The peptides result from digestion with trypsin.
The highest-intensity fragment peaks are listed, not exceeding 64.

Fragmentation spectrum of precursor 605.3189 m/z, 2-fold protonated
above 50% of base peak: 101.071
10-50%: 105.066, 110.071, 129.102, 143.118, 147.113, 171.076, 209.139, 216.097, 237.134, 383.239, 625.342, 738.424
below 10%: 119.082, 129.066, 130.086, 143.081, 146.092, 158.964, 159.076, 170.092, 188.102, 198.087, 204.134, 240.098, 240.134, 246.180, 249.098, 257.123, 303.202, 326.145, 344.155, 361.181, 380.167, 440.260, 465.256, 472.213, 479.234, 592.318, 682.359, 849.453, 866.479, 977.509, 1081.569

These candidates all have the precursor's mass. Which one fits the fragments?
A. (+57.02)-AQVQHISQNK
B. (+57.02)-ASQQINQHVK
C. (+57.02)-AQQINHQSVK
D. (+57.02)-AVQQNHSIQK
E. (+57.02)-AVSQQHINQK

(B)
Match counts for b and y ions: 4 for A, 11 for B, 5 for C, 3 for D and 3 for E.

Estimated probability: 0.85
Marked peaks: 147.11 = y_1, 246.18 = y_2, 383.24 = y_3, 625.34 = y_5, 738.42 = y_6, 866.48 = y_7, 1081.57 = y_9, 129.07 = b_1, 216.10 = b_2, 344.16 = b_3, 472.21 = b_4, 129.10 = y_1-H2O, 130.09 = y_1-NH3, 849.45 = y_7-NH3, 977.51 = y_8-NH3, 198.09 = b_2-H2O, 326.15 = b_3-H2O, 101.07 = a_1, 188.10 = a_2, 209.14 = int. HV-CO, 237.13 = int. HV, 257.12 = int. QQ, 380.17 = int. NQH, 479.23 = int. NQHV, 110.07 = immonium H